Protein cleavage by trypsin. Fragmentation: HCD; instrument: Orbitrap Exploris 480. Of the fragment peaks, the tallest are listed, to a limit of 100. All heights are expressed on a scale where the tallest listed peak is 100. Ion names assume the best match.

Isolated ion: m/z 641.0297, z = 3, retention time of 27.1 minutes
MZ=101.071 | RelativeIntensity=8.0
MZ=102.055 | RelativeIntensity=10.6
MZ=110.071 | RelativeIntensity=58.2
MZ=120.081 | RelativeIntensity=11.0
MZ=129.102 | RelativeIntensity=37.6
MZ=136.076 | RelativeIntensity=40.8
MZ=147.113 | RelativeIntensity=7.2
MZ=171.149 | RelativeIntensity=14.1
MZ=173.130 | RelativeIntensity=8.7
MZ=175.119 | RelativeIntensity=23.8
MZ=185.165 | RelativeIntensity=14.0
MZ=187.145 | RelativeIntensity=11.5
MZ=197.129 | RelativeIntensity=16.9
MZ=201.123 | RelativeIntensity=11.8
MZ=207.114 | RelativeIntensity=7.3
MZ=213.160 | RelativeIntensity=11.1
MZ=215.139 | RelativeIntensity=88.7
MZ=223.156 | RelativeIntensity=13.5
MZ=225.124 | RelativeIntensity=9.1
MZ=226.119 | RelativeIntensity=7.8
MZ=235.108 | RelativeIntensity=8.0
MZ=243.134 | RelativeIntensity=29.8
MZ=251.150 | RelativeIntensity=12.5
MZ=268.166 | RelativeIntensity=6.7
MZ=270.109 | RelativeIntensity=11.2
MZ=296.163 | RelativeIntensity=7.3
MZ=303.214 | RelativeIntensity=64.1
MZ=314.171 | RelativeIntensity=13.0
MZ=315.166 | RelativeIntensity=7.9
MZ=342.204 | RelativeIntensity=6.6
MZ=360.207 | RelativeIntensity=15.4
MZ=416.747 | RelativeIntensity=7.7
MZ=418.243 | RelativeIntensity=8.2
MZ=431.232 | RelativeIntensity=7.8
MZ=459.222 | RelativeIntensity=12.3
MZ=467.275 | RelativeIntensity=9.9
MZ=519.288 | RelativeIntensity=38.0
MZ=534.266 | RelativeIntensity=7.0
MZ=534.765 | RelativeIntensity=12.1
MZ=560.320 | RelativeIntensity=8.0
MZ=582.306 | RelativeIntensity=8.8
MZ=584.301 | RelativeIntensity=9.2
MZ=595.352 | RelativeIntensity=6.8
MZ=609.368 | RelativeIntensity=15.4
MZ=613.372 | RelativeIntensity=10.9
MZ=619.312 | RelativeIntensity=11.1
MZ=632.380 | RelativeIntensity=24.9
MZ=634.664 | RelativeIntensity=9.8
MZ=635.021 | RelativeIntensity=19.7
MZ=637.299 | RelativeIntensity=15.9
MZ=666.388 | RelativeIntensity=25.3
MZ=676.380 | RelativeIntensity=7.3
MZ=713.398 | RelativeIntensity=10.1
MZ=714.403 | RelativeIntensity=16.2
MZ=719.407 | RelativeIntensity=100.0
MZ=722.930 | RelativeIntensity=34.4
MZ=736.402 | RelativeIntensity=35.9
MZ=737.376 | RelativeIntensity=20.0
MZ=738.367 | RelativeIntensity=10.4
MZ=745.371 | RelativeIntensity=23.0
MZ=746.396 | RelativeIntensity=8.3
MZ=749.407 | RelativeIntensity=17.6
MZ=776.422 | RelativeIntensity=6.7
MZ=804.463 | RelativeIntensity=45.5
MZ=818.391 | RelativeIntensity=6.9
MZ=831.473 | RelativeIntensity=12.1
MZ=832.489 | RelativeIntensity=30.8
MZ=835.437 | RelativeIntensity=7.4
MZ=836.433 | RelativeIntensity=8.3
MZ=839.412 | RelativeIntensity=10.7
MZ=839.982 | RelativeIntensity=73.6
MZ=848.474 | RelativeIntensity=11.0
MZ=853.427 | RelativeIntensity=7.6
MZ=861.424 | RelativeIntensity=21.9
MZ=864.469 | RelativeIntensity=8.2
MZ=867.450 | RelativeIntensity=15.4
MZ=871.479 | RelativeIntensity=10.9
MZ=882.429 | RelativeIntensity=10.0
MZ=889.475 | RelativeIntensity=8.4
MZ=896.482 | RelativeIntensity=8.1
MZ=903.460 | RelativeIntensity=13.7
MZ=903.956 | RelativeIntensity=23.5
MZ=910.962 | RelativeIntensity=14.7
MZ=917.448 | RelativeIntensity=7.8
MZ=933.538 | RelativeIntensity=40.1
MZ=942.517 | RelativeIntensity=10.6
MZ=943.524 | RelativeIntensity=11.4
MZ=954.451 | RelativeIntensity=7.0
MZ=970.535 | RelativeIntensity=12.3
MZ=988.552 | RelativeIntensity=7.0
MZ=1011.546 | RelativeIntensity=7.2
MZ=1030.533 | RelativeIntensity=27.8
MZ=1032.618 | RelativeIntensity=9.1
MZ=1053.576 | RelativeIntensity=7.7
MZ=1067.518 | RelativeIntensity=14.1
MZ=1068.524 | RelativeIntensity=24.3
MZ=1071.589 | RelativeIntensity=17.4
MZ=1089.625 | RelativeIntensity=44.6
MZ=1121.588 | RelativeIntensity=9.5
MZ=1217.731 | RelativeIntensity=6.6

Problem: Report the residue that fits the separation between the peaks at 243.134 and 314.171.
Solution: They sit 71.037 apart, and that matches alanine (A) (residue mass 71.037).

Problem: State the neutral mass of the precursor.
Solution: The m/z less the proton mass (1.00728), all multiplied by 3, is 1920.067 Da.

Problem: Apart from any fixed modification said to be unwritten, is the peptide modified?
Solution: Modifications to report: none.

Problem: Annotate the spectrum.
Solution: 102.055 -> a1 | 136.076 -> imm. Y | 173.130 -> int VT-CO | 175.119 -> y1 | 201.123 -> int VT | 207.114 -> int AY-CO | 215.139 -> a2 | 225.124 -> b2-H2O | 235.108 -> int AY | 243.134 -> b2 | 296.163 -> b3-H2O | 303.214 -> y2 | 314.171 -> b3 | 360.207 -> y6++ | 416.747 -> y7++ | 418.243 -> y3 | 459.222 -> b4-H2O | 467.275 -> y8++ | 519.288 -> y4 | 560.320 -> y15+++ | 609.368 -> y11++ | 632.380 -> y5 | 635.021 -> p-H2O+++ | 666.388 -> y12++ | 719.407 -> y6 | 722.930 -> y13++ | 804.463 -> y14++ | 831.473 -> y15-NH3++ | 832.489 -> y7 | 839.982 -> y15++ | 871.479 -> b8-H2O | 889.475 -> b8 | 933.538 -> y8 | 970.535 -> b9-H2O | 988.552 -> b9 | 1032.618 -> y9 | 1071.589 -> b10-H2O | 1089.625 -> y10 | 1217.731 -> y11

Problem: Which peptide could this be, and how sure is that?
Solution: ELAYLNKGVTISITDKR, 0.99